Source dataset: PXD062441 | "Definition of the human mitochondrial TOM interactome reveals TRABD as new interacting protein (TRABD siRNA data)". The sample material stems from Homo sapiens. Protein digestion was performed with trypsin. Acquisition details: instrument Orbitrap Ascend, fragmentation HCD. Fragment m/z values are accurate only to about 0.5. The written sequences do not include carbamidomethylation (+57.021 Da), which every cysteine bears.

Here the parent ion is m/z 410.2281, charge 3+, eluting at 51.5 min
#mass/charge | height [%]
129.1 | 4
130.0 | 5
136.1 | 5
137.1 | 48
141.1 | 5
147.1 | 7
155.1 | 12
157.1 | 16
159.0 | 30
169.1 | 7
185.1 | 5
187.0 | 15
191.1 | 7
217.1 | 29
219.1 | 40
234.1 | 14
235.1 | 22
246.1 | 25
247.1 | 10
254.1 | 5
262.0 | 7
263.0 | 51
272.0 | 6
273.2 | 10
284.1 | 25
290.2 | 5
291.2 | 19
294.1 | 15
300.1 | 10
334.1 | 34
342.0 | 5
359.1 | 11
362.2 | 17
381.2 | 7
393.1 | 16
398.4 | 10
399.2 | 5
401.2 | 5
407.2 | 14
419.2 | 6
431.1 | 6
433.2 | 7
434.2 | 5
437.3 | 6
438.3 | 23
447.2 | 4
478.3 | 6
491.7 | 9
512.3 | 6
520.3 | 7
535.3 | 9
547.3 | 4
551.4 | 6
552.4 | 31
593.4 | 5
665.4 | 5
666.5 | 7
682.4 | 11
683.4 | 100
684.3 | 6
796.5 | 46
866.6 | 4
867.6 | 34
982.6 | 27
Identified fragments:
mz,ion
683.4,y5
137.1,y1-H2O
796.5,y6
219.1,a2
334.1,a3
867.6,y7
552.4,y4
217.1,b4(2+)
982.6,y8
438.3,y3
291.2,y2
362.2,b3
155.1,y1
535.3,y4-NH3
491.7,y8(2+)
433.2,b4
684.3,y5 isotope
Ranked matches:
1. VFDAIMNFK(+8.01)K(+8.01) 0.99
Mods: a heavy SILAC label on K9 and a heavy SILAC label on K10
Formula: C45[13C]12H89N9[15N]4O14S
Calculated mass: 1227.6657 Da
Precursor mass error: -2.6 ppm
Share of listed intensity explained: 51%
Bond coverage: 8 of 9
Source protein: Elongation factor 2 (EEF2, P13639)
Protein's organism: Homo sapiens
Precursor neutral mass: 1227.662 Da
Residues the ladder does not order: V1-F2